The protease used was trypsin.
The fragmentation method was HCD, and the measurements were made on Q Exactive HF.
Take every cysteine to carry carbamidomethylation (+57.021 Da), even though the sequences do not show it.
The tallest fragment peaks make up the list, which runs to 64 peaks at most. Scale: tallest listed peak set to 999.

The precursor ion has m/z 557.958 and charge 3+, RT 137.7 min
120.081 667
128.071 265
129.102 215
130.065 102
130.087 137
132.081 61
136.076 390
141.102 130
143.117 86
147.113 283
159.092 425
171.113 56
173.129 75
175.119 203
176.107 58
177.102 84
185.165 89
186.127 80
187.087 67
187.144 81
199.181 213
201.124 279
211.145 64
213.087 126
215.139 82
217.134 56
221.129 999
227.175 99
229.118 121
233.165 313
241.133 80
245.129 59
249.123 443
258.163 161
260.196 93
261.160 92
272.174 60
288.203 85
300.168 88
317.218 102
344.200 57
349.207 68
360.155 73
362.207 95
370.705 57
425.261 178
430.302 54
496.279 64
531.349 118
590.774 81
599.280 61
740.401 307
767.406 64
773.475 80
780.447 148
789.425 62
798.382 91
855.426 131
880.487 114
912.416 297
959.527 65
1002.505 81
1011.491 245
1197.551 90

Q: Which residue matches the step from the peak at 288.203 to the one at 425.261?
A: Delta = 137.058; match: histidine (H) (residue mass 137.059).

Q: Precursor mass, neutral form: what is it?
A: The neutral mass is 1670.852 Da, from (m/z − 1.00728) × 3.

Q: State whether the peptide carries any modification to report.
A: None to report.

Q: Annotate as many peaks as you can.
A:
| m/z | ion |
|---|---|
| 175.12 | y1 +R |
| 288.20 | y2 +L |
| 425.26 | y3 +H |
| 912.42 | y7 |
| 1011.49 | y8 +V |
| 599.28 | y9++ +W |
| 249.12 | b2 +TF |
| 362.21 | b3 +L |
| 590.77 | y9-NH3++ |
| 344.20 | b3-H2O |
| 221.13 | a2 |
| 199.18 | int(LI-CO) |
| 227.18 | int(LI) |
| 233.17 | int(FL-CO) |
| 261.16 | int(FL) |
| 272.17 | int(IW-CO) |
| 300.17 | int(IW) |
| 120.08 | immonium F |
| 159.09 | immonium W |

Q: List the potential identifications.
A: TFLIWVNEEDHLR, almost certain

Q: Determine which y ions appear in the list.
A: y1, y2, y3, y7, y8 and y9.

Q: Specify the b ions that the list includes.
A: b2 and b3.